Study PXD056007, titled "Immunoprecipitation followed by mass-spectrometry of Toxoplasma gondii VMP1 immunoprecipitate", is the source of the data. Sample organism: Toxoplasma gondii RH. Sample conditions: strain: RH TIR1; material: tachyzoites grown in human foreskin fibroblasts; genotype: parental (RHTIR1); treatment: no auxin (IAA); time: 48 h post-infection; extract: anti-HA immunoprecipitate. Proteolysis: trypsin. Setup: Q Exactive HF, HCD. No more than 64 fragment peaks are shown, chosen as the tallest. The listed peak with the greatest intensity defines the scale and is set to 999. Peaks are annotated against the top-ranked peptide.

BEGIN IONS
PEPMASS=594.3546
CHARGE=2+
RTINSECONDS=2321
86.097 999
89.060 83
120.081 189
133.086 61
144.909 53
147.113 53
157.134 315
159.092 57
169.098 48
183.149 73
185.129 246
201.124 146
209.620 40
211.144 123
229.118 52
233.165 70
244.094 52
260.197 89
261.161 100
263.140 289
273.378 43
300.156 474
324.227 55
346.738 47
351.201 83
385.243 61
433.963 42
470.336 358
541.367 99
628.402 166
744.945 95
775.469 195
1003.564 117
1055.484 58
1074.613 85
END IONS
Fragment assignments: {"147.113": "y1", "260.197": "y2", "470.336": "y4", "541.367": "y5", "628.402": "y6", "775.469": "y7", "1074.613": "y10", "185.129": "b2", "300.156": "b3", "157.134": "a2", "169.098": "int. AP", "183.149": "int. PL-CO", "201.124": "int. DL-CO", "211.144": "int. PL", "229.118": "int. DL", "233.165": "int. LF-CO", "261.161": "int. LF", "324.227": "int. PLL", "86.097": "immonium L/I", "120.081": "immonium F"}
Interpretation: LADLFSAPLLK - confident
Molecular formula: C57H94N12O15
Calculated mass: 1186.6962 Da
Mass error: -1.3 ppm
Intensity explained: 77%
Cleavages seen: 9 of 10
Measured neutral mass: 1186.695 Da
Order taken from the database: P8-L9